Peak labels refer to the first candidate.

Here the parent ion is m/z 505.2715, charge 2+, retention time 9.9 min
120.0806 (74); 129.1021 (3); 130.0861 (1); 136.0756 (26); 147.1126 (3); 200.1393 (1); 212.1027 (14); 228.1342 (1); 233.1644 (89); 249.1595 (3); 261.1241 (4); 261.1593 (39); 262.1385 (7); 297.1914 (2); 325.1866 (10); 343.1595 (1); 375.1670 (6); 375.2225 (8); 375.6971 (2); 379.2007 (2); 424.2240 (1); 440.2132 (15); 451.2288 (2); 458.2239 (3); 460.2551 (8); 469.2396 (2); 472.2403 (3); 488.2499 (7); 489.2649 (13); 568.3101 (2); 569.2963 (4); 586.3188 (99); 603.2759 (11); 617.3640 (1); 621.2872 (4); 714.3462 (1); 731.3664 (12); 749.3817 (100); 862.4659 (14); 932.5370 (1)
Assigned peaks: 147.1126 y1 | 262.1385 y2 | 375.2225 y3 | 489.2649 y4 | 586.3188 y5 | 749.3817 y6 | 862.4659 y7 | 261.1593 b2 | 424.2240 b3 | 129.1021 y1-H2O | 130.0861 y1-NH3 | 472.2403 y4-NH3 | 568.3101 y5-H2O | 569.2963 y5-NH3 | 233.1644 a2 | 200.1393 internal-NI-CO | 212.1027 internal-PN | 228.1342 internal-NI | 261.1241 internal-YP | 325.1866 internal-PNI | 343.1595 internal-NID | 375.1670 internal-YPN | 440.2132 internal-PNID | 488.2499 internal-LYPN | 120.0806 F immonium | 136.0756 Y immonium
Match: FLYPNIDK (very high)
Modified residues: none
Chemical formula: C49H72N10O13
Mass error: +0.4 ppm
Intensity explained: 91%
Bond coverage: 7 of 7
Order not fixed by the main ion series: none

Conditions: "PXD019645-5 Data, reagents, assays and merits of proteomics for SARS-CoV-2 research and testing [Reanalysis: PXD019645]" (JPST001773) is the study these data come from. Proteolytic enzyme: trypsin. Tandem mass spectra were obtained on Orbitrap Fusion Lumos.